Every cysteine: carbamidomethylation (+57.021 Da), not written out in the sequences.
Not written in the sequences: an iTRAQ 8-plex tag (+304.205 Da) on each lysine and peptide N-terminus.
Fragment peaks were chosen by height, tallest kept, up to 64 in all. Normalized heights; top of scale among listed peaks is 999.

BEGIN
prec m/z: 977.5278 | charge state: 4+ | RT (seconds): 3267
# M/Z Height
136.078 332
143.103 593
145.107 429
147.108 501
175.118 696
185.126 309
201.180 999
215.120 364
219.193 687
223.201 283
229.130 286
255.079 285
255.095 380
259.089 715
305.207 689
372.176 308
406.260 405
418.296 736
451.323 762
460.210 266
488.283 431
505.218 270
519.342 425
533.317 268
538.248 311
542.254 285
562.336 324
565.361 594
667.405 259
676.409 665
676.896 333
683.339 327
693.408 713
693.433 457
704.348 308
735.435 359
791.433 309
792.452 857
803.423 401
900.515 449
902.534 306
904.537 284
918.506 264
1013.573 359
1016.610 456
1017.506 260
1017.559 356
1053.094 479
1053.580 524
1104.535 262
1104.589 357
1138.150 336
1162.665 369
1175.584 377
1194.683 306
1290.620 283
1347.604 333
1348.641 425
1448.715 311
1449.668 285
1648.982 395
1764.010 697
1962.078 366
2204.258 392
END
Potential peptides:
1. LFQPEKPVTN[Deamidated]AQAAVALATGDASDVVSEELAR (probable, 90%)
2. LFQPEKPVTNAQ[Deamidated]AAVALATGDASDVVSEELAR (outside chance, 5%)
PTMs: deamidation on N10
Explained intensity: 34%
Taxon: Arachis hypogaea
Observed mass: 3906.082 Da
Interpreted peaks, assuming the first:
mz,ion
175.118,y1
488.283,y4
704.348,y6
803.423,y7
1017.506,y9
1104.535,y10
1175.584,y11
1290.620,y12
418.296,b1
565.361,b2
693.433,b3
676.409,b6^2+
1648.982,b9
1764.010,b10
1017.559,b13^2+
1053.094,b14^2+
2204.258,b15
1138.150,b16^2+
1194.683,b17^2+
229.130,y2-NH3
667.405,b6-H2O^2+
372.176,int. EEL

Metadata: Sample source (organism): Arachis hypogaea. Digestion was done with trypsin. The instrument in this experiment was TripleTOF 5600.